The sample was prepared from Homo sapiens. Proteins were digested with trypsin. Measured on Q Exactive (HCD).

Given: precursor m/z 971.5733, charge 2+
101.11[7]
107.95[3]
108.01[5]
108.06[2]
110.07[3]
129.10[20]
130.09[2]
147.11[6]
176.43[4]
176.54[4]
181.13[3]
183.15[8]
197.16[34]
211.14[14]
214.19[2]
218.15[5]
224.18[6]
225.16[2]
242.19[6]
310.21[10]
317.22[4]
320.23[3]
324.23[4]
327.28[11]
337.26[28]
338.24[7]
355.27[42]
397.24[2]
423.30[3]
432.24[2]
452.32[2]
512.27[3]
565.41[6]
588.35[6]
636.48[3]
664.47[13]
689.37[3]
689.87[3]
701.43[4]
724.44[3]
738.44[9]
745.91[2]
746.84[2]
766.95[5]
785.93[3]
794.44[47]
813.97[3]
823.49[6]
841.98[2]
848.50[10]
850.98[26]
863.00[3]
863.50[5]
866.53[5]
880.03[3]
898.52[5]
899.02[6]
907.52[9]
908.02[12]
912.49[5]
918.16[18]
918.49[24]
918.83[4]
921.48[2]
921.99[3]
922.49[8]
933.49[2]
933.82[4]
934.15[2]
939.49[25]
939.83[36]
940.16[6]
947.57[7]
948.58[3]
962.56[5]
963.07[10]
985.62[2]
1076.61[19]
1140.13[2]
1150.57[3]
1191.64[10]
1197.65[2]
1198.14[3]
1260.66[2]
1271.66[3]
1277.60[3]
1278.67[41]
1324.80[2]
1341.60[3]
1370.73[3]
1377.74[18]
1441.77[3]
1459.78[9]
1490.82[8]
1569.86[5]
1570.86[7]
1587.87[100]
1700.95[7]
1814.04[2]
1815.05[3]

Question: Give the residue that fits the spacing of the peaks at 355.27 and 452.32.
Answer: For a gap of 97.05, the match is proline (P), with residue mass 97.05.

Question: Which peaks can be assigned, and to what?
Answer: y1 +K = 147.11, y2 +A = 218.15, y3 +V = 317.22, y4 +D = 432.24, y5 +R = 588.35, y6 +I = 701.43, y7 +F = 848.50, y8 +V = 947.57, y9 +E = 1076.61, y10 +D = 1191.64, y11 +S = 1278.67, y12 +V = 1377.74, y12++ = 689.37, y13 +L = 1490.82, y13++ = 745.91, y14 +P = 1587.87, y14++ = 794.44, y15 +L = 1700.95, y15++ = 850.98, y16 +L = 1814.04, y16++ = 907.52, b2 +KL = 242.19, b3 +L = 355.27, b4 +P = 452.32, b5 +L = 565.41, b6 +V = 664.47, b8 +SD = 866.53, b15++ = 863.00, b16++ +A = 898.52, y1-H2O = 129.10, y1-NH3 = 130.09, y11-H2O = 1260.66, y14-H2O = 1569.86, y14-NH3++ = 785.93, y15-H2O++ = 841.98, y16-NH3++ = 899.02, b2-H2O = 224.18, b2-NH3 = 225.16, b3-H2O = 337.26, b3-NH3 = 338.24, a1 = 101.11, a2 = 214.19, a3 = 327.28, a6 = 636.48, p-H2O++ = 962.56, p-NH3++ = 963.07, int. LP-CO = 183.15, int. LP = 211.14, int. PLV = 310.21, int. LLP = 324.23, int. PLVS = 397.24, int. LPLV = 423.30, int. PLVSD = 512.27, y12++ M+1 = 689.87, b15++ M+1 = 863.50, y16++ M+1 = 908.02, y14-H2O M+1 = 1570.86, y16 M+1 = 1815.05

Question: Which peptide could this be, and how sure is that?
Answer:
* KLLPLVSDEVFIRDVAK 0.99